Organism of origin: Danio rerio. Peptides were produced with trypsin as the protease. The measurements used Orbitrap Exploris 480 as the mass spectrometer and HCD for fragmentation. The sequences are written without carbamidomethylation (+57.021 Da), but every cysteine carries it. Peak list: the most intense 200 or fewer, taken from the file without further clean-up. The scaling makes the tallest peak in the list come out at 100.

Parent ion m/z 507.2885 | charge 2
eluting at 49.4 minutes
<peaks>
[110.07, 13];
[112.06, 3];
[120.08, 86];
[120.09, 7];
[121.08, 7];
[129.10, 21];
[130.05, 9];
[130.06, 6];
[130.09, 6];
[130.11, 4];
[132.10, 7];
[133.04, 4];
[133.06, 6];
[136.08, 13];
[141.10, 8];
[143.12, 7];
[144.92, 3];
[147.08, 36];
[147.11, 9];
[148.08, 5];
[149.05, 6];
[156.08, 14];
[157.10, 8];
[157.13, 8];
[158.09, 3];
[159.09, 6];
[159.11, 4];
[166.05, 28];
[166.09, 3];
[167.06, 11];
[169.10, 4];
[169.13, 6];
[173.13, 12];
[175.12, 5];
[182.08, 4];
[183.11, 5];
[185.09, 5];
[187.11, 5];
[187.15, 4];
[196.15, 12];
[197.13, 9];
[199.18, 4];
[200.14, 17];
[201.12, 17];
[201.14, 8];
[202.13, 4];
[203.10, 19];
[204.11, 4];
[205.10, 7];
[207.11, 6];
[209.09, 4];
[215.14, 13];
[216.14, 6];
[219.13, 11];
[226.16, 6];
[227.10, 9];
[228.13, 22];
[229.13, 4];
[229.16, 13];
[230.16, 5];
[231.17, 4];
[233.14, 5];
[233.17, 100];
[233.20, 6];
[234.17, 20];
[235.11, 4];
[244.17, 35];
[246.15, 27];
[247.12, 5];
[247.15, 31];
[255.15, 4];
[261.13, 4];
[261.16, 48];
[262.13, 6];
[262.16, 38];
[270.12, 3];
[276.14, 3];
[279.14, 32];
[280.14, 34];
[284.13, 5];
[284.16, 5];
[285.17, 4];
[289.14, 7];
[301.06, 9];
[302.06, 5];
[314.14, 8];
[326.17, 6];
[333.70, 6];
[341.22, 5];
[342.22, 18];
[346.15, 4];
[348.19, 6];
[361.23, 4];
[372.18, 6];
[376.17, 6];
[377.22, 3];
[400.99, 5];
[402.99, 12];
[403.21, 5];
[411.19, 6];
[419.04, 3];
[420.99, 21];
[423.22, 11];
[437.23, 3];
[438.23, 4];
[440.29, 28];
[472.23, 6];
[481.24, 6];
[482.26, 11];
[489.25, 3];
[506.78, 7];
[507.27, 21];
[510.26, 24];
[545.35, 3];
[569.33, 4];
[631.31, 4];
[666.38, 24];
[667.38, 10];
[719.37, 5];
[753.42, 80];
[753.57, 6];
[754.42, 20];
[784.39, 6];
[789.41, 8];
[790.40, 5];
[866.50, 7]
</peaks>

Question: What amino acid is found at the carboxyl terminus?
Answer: K = lysine.

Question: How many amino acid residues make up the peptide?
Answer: 9 residues long.

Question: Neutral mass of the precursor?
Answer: With 1.00728 as the proton mass, (m/z − 1.00728) × 2 = 1012.562 Da.

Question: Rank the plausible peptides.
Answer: FISPEPVPK (confidence 99%)

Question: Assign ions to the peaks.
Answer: 233.17: a(2); 120.08: imm. F; 753.42: y(7); 261.16: b(2); 244.17: y(2); 440.29: y(4); 666.38: y(6); 129.10: y(1)-H2O; 234.17: a(2) 13C; 754.42: y(7) 13C; 423.22: PEPV internal; 667.38: y(6) 13C; 147.11: y(1); 314.14: SPE internal; 121.08: imm. F 13C; 866.50: y(8); 130.09: y(1)-NH3; 333.70: y(6)++; 348.19: b(3); 226.16: y(2)-H2O; 326.17: EPV internal; 411.19: SPEP internal; 569.33: y(5); 377.22: y(7)++

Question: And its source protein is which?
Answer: Iodotyrosine deiodinase (iyd, E7FDV5), residues 111 to 119.

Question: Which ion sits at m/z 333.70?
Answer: The ion observed at m/z 333.70 is y(6)++. It represents the last 6 residues (PEPVPK), charge 2+.

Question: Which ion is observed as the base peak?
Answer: The ion a(2) gives the peak at m/z 233.17; it corresponds to the first 2 residues (FI), charge 1+, minus CO.

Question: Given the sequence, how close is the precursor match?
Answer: Theoretical m/z 507.2869; mass error +3.1 ppm.